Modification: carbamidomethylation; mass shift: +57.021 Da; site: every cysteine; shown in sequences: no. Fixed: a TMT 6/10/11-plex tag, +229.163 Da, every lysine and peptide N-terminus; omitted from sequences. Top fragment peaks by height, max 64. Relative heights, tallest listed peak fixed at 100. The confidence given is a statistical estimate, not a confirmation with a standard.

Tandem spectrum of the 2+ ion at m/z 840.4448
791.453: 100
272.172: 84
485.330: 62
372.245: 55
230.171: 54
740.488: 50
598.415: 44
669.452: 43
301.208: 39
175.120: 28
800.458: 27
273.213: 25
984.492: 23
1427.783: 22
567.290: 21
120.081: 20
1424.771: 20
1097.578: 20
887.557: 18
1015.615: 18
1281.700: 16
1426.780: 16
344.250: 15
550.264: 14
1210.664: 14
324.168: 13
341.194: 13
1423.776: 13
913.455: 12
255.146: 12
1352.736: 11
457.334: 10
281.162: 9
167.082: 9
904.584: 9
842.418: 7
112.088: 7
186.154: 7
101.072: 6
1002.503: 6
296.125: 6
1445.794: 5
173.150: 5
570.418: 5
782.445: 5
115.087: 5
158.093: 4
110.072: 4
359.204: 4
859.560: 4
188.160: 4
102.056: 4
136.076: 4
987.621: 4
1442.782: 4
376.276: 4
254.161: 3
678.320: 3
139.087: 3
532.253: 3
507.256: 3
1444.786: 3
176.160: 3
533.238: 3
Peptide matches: {"AALLAAFQPES(ph)PR": "almost certain"}
Chemical formula: C70[13C]4H120N18[15N]O23P
Cleavages seen: 10 of 12
Species: Mus musculus
Peak annotations: imm(Q) = 101.072; imm(E) = 102.056; imm(R-NH3) = 112.088; imm(F) = 120.081; y(1)-NH3 = 158.093; y(1) = 175.120; whole tag = 230.171; y(2)-H2O = 254.161; y(2)-NH3 = 255.146; y(2) = 272.172; a(1) = 273.213; b(1) = 301.208; y(3)-H3PO4 = 341.194; a(2) = 344.250; b(2) = 372.245; a(3) = 457.334; b(3) = 485.330; y(5)-H3PO4 = 567.290; a(4) = 570.418; b(4) = 598.415; b(5) = 669.452; b(6) = 740.488; parent-H3PO4++ = 791.453; y(7)-H3PO4 = 842.418; a(7) = 859.560; b(7) = 887.557; y(8)-H3PO4 = 913.455; y(9)-H3PO4 = 984.492; a(8) = 987.621; b(8) = 1015.615; y(10)-H3PO4 = 1097.578; y(11)-H3PO4 = 1210.664; y(12)-H3PO4 = 1281.700

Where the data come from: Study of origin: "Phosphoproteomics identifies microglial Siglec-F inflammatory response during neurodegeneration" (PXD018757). The sample material stems from Mus musculus. Experimental condition: method: TMT labelled, phosphopeptide enrichment, LC-MS/MS. Proteins were cut into peptides with trypsin. The peptide ions were fragmented by HCD.